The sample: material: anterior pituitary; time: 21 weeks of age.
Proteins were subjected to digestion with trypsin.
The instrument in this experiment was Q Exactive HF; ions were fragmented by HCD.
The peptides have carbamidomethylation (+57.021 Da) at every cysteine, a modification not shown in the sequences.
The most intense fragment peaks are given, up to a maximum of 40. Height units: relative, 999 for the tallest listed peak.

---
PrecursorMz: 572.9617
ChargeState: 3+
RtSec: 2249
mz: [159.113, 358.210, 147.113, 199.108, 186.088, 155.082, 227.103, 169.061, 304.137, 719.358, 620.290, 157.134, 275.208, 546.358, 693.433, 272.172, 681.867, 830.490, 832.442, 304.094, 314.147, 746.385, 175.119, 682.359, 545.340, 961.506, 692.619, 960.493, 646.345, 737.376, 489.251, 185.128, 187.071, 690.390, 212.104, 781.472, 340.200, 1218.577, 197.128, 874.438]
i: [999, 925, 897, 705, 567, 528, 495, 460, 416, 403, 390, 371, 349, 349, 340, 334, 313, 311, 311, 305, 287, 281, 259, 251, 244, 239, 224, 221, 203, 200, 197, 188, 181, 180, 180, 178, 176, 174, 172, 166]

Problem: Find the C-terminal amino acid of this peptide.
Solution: Lysine (K).

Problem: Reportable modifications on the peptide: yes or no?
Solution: Negative.

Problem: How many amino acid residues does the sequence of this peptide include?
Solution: The peptide has 16 residues.

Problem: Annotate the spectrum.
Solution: 147.113 y1+ +K; 275.208 y2+ +K; 546.358 y5+ +TGI; 693.433 y6+ +F; 830.490 y7+ +H; 646.345 y11++; 681.867 y12++ +A; 746.385 y13++ +E; 737.376 y13-H2O++

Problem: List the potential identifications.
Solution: AGPEADAQFHFTGIKK (almost certain)

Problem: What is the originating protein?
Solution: ATP synthase F(0) complex subunit k, mitochondrial (ATP5MK, Q3ZBI7), residues 2 to 17; the same sequence is also encoded elsewhere (other genes: 1).

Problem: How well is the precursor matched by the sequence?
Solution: That is an error of +0.1 ppm, since the calculated m/z is 572.9616.

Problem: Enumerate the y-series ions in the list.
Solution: y1, y2, y5, y6, y7, y11, y12 and y13.

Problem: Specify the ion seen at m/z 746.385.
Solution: The ion y13++ accounts for m/z 746.385: the last 13 residues (EADAQFHFTGIKK), charge 2+.